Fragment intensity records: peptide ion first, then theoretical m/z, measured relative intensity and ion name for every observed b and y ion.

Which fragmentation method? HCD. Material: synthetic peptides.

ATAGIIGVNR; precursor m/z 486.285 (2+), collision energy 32
<pre>
173.092 | 260 = b2
175.119 | 95 = y1
244.129 | 9 = b3
279.672 | 31 = y5++
289.162 | 64 = y2
301.151 | 302 = b4
336.214 | 10 = y6++
364.724 | 2 = y7++
388.230 | 72 = y3
400.243 | 3 = y8++
414.235 | 87 = b5
445.252 | 815 = y4
450.767 | 2 = y9++
527.319 | 5 = b6
558.336 | 999 = y5
671.420 | 121 = y6
728.441 | 429 = y7
799.478 | 432 = y8
900.526 | 15 = y9
</pre>

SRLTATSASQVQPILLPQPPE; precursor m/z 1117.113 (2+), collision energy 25
<pre>
245.113 | 89 = y2
342.166 | 999 = y3
470.225 | 7 = y4
529.309 | 7 = b5
551.796 | 4 = b11++
567.277 | 206 = y5
615.826 | 10 = b12++
630.357 | 7 = b6
664.352 | 12 = b13++
680.361 | 74 = y6
717.389 | 4 = b7
720.894 | 15 = b14++
777.436 | 23 = b15++
788.426 | 10 = b8
793.445 | 4 = y7
833.978 | 19 = b16++
875.458 | 7 = b9
946.534 | 5 = b18++
995.060 | 11 = b19++
1003.582 | 36 = y9
1102.585 | 41 = b11
1131.641 | 8 = y10
1230.644 | 95 = b12
1327.696 | 2 = b13
1440.781 | 31 = b14
1553.865 | 51 = b15
1666.949 | 209 = b16
1764.001 | 5 = b17
1892.060 | 110 = b18
</pre>

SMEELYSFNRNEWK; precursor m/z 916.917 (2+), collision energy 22
<pre>
147.113 | 278 = y1
219.080 | 147 = b2
333.192 | 993 = y2
477.165 | 314 = b4
590.249 | 207 = b5
678.838 | 192 = y10++
743.360 | 220 = y11++
750.825 | 197 = b12++
807.881 | 372 = y12++
843.865 | 319 = b13++
993.490 | 144 = y7
1080.522 | 377 = y8
1243.585 | 368 = y9
1500.642 | 999 = b12
1686.722 | 223 = b13
</pre>

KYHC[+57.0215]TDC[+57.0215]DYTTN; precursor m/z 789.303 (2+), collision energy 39
<pre>
133.061 | 999 = y1
234.108 | 751 = y2
292.166 | 133 = b2
335.156 | 61 = y3
403.169 | 144 = b6++
429.224 | 406 = b3
483.184 | 151 = b7++
540.697 | 697 = b8++
589.255 | 129 = b4
622.229 | 80 = b9++
690.303 | 80 = b5
805.330 | 238 = b6
965.360 | 80 = b7
1080.387 | 411 = b8
1243.451 | 86 = b9
</pre>

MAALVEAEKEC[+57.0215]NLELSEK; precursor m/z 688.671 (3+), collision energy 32
<pre>
147.113 | 170 = y1
203.085 | 736 = b2
274.122 | 999 = b3
276.155 | 120 = y2
363.187 | 340 = y3
387.206 | 168 = b4
476.271 | 231 = y4
486.274 | 33 = b5
605.314 | 146 = y5
615.317 | 11 = b6
616.786 | 20 = b11++
625.308 | 175 = y10++
689.830 | 124 = y11++
718.398 | 72 = y6
725.348 | 289 = y12++
789.869 | 565 = y13++
794.871 | 8 = b14++
815.397 | 14 = b8
832.441 | 68 = y7
839.404 | 694 = y14++
895.946 | 229 = y15++
931.464 | 450 = y16++
966.983 | 234 = y17++
992.472 | 172 = y8
1121.514 | 233 = y9
1232.565 | 21 = b11
1249.609 | 121 = y10
1378.652 | 72 = y11
1449.689 | 66 = y12
1578.732 | 46 = y13
1677.800 | 9 = y14
</pre>

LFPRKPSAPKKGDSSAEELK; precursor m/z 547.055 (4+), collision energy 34
<pre>
147.113 | 226 = y1
260.197 | 229 = y2
261.160 | 118 = b2
332.199 | 8 = b9+++
389.239 | 39 = y3
430.230 | 22 = y12+++
474.945 | 10 = b13+++
503.956 | 12 = b14+++
518.282 | 34 = y4
532.267 | 101 = y10++
556.646 | 18 = b16+++
561.843 | 7 = b10++
589.319 | 44 = y5
596.314 | 15 = y11++
599.660 | 23 = b17+++
610.002 | 12 = y17+++
642.353 | 999 = y18+++
644.841 | 91 = y12++
676.351 | 35 = y6
680.359 | 21 = y13++
680.369 | 21 = b19+++
691.376 | 169 = y19+++
723.875 | 19 = y14++
755.430 | 15 = b14++
763.383 | 79 = y7
772.402 | 36 = y15++
798.946 | 7 = b15++
836.449 | 13 = y16++
878.410 | 21 = y8
897.531 | 13 = b8
898.986 | 24 = b17++
935.432 | 141 = y9
963.508 | 29 = b18++
1063.527 | 55 = y10
1191.622 | 12 = y11
1288.674 | 5 = y12
</pre>

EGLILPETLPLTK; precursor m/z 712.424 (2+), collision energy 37
<pre>
147.113 | 59 = y1
187.071 | 330 = b2
248.160 | 190 = y2
300.155 | 682 = b3
361.245 | 40 = y3
413.239 | 225 = b4
449.766 | 126 = y8++
458.297 | 999 = y4
526.324 | 55 = b5
571.381 | 78 = y5
623.376 | 33 = b6
672.429 | 113 = y6
752.419 | 28 = b7
801.472 | 51 = y7
898.524 | 616 = y8
1011.608 | 167 = y9
1124.693 | 32 = y10
1237.777 | 9 = y11
</pre>

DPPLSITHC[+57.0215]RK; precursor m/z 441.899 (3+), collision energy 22
<pre>
213.087 | 91 = b2
300.655 | 1 = y4++
310.140 | 7 = b3
351.179 | 2 = y5++
407.721 | 4 = y6++
423.224 | 6 = b4
451.237 | 38 = y7++
463.245 | 5 = y3
507.779 | 52 = y8++
556.306 | 999 = y9++
600.303 | 5 = y4
604.832 | 8 = y10++
701.351 | 6 = y5
814.435 | 1 = y6
901.467 | 7 = y7
</pre>

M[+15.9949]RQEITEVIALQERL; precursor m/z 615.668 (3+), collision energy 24
<pre>
132.102 | 90 = y1
273.156 | 16 = y4++
281.126 | 13 = b4++
288.203 | 61 = y2
329.698 | 72 = y5++
337.668 | 23 = b5++
365.216 | 47 = y6++
388.192 | 68 = b6++
417.246 | 224 = y3
421.758 | 166 = y7++
452.713 | 459 = b7++
471.293 | 24 = y8++
502.247 | 928 = b8++
545.304 | 628 = y4
558.790 | 554 = b9++
561.245 | 52 = b4
586.338 | 13 = y10++
594.308 | 434 = b10++
650.850 | 53 = b11++
658.388 | 745 = y5
674.329 | 152 = b5
729.425 | 999 = y6
775.377 | 73 = b6
779.401 | 21 = b13++
842.509 | 485 = y7
857.451 | 84 = b14++
904.419 | 418 = b7
941.578 | 90 = y8
1003.488 | 542 = b8
1070.620 | 34 = y9
1116.572 | 74 = b9
1171.668 | 24 = y10
1187.609 | 75 = b10
1300.693 | 12 = b11
</pre>

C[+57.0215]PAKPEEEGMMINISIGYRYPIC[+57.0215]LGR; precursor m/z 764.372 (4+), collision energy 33
<pre>
175.119 | 177 = y1
329.128 | 115 = b3
457.223 | 58 = b4
499.716 | 116 = b9++
565.236 | 146 = b10++
627.824 | 150 = y10++
630.757 | 60 = b11++
684.366 | 219 = y11++
715.392 | 83 = y6
727.882 | 778 = y12++
784.424 | 355 = y13++
841.446 | 999 = y14++
878.455 | 57 = y7
897.988 | 578 = y15++
963.508 | 359 = y16++
998.425 | 137 = b9
1029.028 | 79 = y17++
1057.539 | 134 = y18++
1129.465 | 191 = b10
1260.506 | 98 = b11
</pre>